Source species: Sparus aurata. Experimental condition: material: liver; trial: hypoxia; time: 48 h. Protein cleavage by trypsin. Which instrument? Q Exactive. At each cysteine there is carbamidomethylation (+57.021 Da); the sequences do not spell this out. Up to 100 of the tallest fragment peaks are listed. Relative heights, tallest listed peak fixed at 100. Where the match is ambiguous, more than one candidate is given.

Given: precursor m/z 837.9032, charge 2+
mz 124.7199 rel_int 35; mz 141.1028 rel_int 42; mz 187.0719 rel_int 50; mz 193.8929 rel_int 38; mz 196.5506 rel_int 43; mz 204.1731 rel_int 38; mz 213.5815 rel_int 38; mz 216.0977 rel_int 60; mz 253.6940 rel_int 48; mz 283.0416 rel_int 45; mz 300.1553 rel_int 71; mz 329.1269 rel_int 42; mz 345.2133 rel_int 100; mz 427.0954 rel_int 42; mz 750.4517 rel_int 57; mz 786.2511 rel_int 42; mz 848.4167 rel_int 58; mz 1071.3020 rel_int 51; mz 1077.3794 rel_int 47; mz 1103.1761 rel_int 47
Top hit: DALQGNEVGSIMDPTK (confidence 90%)
Modifications: none; Calculated mass: 1673.7931 Da; Mass error: -0.7 ppm; Bond coverage: 4 of 15; Measured neutral mass: 1673.792 Da
Annotated peaks:
345.2133  y3
300.1553  b3
848.4167  y8
187.0719  b2